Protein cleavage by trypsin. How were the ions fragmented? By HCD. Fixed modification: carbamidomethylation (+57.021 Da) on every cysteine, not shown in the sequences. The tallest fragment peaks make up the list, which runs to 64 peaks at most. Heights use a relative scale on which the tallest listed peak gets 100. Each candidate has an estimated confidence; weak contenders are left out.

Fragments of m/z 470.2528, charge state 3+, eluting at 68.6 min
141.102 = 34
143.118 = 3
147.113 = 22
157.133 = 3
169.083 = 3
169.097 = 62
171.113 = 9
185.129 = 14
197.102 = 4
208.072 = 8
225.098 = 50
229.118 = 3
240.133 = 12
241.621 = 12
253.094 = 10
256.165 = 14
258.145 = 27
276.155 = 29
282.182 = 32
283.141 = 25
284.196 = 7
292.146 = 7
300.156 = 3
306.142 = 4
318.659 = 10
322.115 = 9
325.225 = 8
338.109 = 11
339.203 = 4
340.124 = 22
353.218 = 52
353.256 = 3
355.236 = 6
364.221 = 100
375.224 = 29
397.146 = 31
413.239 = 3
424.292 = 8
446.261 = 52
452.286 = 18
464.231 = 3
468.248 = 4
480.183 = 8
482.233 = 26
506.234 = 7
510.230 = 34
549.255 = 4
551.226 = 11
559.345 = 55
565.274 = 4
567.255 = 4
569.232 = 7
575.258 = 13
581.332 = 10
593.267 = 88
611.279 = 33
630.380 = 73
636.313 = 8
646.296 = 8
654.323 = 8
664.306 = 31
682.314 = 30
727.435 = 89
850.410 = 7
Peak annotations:
mz,ion
147.113,y1 +K
276.155,y2 +E
375.224,y3 +V
446.261,y4 +A
559.345,y5 +I
630.380,y6 +A
727.435,y7 +P
364.221,y7^2
225.098,b2 +SH
340.124,b3 +D
397.146,b4 +G
510.230,b5 +L
611.279,b6 +T
306.142,b6^2
682.314,b7 +A
850.410,b9 +PA
258.145,y2-18
322.115,b3-18
593.267,b6-18
664.306,b7-18
197.102,a2
482.233,a5
654.323,a7
141.102,AP-28 internal
143.118,GL-28 internal
157.133,AI-28 internal
169.097,AP internal
171.113,GL internal
185.129,AI internal
229.118,VE internal
240.133,APA internal
253.094,HD internal
256.165,AIA internal
282.182,PAI internal
284.196,IAV internal
300.156,AVE internal
353.218,APAI internal
355.236,AIAV internal
413.239,IAVE internal
452.286,PAIAV internal
581.332,PAIAVE internal
Interpretation: SHDGLTAPAIAVEK, probability 99%
Molecular formula: C61H101N17O21; Mass error: +0.6 ppm; Matched intensity: 86%; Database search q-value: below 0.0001